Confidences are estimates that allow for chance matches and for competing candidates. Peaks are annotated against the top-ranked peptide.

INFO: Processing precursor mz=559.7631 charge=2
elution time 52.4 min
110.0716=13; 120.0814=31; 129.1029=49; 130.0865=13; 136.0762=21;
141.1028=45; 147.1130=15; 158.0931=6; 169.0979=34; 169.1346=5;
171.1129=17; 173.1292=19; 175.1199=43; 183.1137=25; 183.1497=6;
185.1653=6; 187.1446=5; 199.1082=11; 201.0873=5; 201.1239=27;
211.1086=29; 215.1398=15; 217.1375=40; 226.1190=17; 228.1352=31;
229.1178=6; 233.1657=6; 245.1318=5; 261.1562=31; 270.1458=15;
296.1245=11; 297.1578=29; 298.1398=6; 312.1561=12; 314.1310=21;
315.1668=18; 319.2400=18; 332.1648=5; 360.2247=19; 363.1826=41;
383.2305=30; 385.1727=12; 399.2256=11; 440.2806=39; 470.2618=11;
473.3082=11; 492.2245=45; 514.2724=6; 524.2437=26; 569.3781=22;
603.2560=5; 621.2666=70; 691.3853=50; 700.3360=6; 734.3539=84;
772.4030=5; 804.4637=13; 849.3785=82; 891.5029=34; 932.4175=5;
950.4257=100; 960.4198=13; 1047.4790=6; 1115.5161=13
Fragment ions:
950.4257: y8
734.3539: y6
849.3785: y7
621.2666: y5
492.2245: y4
141.1028: a2
175.1199: y1
363.1826: y3
169.0979: b2
201.1239: int. DI-CO
524.2437: y9 2+
171.1129: int. PT-CO
270.1458: b3
385.1727: b4
199.1082: int. PT
158.0931: y1-NH3
229.1178: int. DI
1047.4790: y9
932.4175: y8-H2O
603.2560: y5-H2O
Candidate: APTDIEEGMR
Conf.: confident
Modifications: none
Molecular formula: C45H75N13O18S
Theoretical neutral mass: 1117.5074 Da
Source protein: 26S proteasome regulatory subunit 7 (PSMC2, P35998)
Position in protein: 130-139
Taxon: Homo sapiens
Stretches of unproven order: G8-M9
Probably mixed in: LNSLMSLVNK/2 at m/z 559.82, with y1 147.1130, b2 228.1352, y2 261.1562, b3 315.1668, y3 360.2247, y4 473.3082, y6 691.3853, y7 804.4637, y8 891.5029

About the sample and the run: Taxonomy: Homo sapiens. These are HCD spectra.